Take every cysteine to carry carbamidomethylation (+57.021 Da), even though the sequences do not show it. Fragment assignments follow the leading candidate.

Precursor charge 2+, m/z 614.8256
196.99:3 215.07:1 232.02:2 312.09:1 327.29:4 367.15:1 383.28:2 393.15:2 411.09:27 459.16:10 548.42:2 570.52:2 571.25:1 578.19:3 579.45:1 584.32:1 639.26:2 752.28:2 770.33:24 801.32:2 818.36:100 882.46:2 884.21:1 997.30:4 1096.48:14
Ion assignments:
| m/z | ion |
|---|---|
| 232.02 | y2+ |
| 459.16 | y4+ |
| 818.36 | y7+ |
| 312.09 | b3+ |
| 411.09 | b4+ |
| 639.26 | b6+ |
| 770.33 | b7+ |
| 1096.48 | b10+ |
| 327.29 | y3-H2O+ |
| 801.32 | y7-NH3+ |
| 196.99 | b2-H2O+ |
| 393.15 | b4-H2O+ |
| 752.28 | b7-H2O+ |
| 383.28 | a4+ |
Call: TLPVPMMNIVN
Assignment confidence: 0.99
Mods: none
Formula: C54H93N13O15S2
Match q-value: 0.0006
Taxon: Bacillus subtilis
Peptide ends: one end was not made by the enzyme
Residues whose order the peaks leave open: T1-P3, P5-M6, N8-I9

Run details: Source species: Bacillus subtilis subsp. subtilis str. 168. The sample: strain: 168; material: cells; medium: LB; extract: anti-FLAG affinity pull-down, in-gel tryptic digest. Proteolysis: trypsin. Recorded on Q Exactive Plus. MS2 resolution: low (0.5 m/z tolerance).